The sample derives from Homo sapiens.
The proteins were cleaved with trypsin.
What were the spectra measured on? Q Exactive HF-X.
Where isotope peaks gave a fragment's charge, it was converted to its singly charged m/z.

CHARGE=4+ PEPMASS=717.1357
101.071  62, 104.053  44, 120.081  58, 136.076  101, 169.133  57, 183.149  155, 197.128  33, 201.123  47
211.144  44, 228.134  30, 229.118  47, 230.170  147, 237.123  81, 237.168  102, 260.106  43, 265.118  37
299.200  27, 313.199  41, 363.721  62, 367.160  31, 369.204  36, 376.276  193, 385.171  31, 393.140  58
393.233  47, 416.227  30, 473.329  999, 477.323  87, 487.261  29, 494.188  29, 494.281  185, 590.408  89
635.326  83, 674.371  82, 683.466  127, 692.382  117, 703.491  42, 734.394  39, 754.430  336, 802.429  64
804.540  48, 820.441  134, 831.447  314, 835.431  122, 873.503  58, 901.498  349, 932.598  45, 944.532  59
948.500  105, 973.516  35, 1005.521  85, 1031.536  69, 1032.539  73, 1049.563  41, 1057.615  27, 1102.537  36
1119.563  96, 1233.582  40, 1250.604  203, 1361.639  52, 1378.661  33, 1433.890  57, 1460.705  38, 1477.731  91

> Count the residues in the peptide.
Residue count: 22.

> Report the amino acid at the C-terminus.
Lysine (K)

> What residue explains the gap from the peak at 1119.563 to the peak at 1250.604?
The gap amounts to 131.041; the matching residue is methionine (M) at residue mass 131.040.

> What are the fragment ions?
| m/z | ion |
|---|---|
| 376.28 | y1 |
| 473.33 | y2 |
| 237.17 | y2++ |
| 683.47 | y4 |
| 393.23 | b1 |
| 494.28 | b2 |
| 692.38 | b4 |
| 820.44 | b5 |
| 948.50 | b6 |
| 1005.52 | b7 |
| 1119.56 | b8 |
| 1250.60 | b9 |
| 1378.66 | b10 |
| 1477.73 | b11 |
| 674.37 | b4-H2O |
| 802.43 | b5-H2O |
| 1102.54 | b8-NH3 |
| 1233.58 | b9-NH3 |
| 1361.64 | b10-NH3 |
| 1460.71 | b11-NH3 |
| 183.15 | PI-CO internal |
| 201.12 | VT internal |
| 211.14 | PI internal |
| 228.13 | QV internal |
| 237.12 | TY-CO internal |
| 260.11 | MQ internal |
| 265.12 | TY internal |
| 393.14 | YGGD internal |
| 101.07 | imm. Q |
| 104.05 | imm. M |
| 136.08 | imm. Y |
| 230.17 | tag ion |

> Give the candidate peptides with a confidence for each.
* [TMT6plex]-YTPTQQGNMQVLVTYGGDPIPK[TMT6plex]	near certain

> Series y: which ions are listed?
y1, y2 and y4.

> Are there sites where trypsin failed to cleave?
Zero missed sites.

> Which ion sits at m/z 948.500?
The ion at m/z 948.500 is b6, corresponding to the first 6 residues (YTPTQQ), charge 1+.